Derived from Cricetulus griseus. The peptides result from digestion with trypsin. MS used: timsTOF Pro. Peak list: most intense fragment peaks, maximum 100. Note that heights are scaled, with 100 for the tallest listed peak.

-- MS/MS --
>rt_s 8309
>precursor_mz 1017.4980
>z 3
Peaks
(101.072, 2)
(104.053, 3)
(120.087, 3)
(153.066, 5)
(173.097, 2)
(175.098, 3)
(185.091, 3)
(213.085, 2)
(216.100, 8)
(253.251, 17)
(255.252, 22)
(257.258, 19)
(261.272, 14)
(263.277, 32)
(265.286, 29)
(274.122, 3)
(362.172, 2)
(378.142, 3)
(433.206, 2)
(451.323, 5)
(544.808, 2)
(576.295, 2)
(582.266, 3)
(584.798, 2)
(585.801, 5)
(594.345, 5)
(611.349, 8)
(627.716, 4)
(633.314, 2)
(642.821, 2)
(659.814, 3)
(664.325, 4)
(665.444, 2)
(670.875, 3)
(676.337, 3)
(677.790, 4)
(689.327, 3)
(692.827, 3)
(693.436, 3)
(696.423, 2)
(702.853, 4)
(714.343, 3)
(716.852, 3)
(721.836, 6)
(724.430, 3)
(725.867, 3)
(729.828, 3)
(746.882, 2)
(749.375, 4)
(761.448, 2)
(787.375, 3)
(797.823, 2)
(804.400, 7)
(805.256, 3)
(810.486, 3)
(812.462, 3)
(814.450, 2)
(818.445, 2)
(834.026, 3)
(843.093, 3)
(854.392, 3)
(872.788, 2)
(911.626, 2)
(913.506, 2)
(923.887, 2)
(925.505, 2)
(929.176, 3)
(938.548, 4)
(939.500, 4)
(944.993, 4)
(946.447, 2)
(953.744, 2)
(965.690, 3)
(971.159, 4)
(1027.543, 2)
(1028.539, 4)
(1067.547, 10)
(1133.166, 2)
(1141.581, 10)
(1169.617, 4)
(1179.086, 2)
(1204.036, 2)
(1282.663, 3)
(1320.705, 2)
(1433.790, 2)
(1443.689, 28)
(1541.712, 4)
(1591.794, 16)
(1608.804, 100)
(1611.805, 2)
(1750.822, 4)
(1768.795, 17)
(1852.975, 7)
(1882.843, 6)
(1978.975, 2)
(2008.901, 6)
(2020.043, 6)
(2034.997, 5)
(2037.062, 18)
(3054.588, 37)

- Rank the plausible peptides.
  [TMTpro]-LFQNMETNC[Carbamidomethyl]PPSWNTDSLC[Carbamidomethyl]K[TMTpro] - 99%

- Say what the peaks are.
  1608.804 = y11, 1591.794 = y11-NH3, 1141.581 = y7, 1067.547 = b6, 611.349 = y2, 1882.843 = y13, 451.323 = y1, 664.325 = y8++, 1750.822 = y12-H2O, 693.436 = b3, 1282.663 = b8, 582.266 = PPSWN internal, 724.430 = y3, 104.053 = immonium M, 101.072 = immonium Q, 1027.543 = y6

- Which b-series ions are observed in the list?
  b3, b6 and b8.